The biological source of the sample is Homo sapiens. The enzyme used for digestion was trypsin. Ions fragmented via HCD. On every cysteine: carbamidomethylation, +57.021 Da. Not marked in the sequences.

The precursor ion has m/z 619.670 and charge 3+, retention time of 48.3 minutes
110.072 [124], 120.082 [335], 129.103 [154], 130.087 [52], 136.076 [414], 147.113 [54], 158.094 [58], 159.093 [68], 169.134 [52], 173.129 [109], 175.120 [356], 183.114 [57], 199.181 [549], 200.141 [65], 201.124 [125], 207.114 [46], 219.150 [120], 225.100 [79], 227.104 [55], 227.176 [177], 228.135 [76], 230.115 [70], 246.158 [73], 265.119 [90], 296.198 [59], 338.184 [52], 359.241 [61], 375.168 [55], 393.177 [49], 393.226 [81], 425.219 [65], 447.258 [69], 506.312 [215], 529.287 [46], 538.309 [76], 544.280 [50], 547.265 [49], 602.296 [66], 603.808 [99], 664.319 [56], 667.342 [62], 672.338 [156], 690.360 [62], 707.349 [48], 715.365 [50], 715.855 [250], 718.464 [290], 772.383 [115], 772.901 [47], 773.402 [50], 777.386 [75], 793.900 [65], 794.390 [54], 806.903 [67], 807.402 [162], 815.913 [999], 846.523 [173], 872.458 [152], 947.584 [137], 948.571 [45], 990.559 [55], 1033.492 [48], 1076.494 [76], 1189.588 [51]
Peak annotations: 175.12: y1+; 547.27: y8++; 603.81: y9++; 672.34: y10++; 715.86: y11++; 815.91: y13++; 544.28: y13+++; 872.46: y14++; 227.18: b2+; 447.26: b8++; 158.09: y1-NH3+; 529.29: y4-NH3+; 715.37: y5-NH3+; 1076.49: y8-NH3+; 1189.59: y9-NH3+; 806.90: y13-H2O++; 807.40: y13-NH3++; 296.20: b3-H2O+; 199.18: a2+; 173.13: int(IS-CO); 183.11: int(IS-H2O); 201.12: int(IS); 225.10: int(SH); 338.18: int(LSH); 425.22: int(SLSH); 110.07: immonium H; 159.09: immonium W
Match: IISLSHLEMTWTNRR
Reliability: very strong
Other possibilities: n/a
Theoretical neutral mass: 1855.9727 Da; Explained intensity: 53%; Protein match: RPA-related protein RADX (RADX, Q6NSI4); Protein positions: 218-232; Neutral mass: 1855.988 Da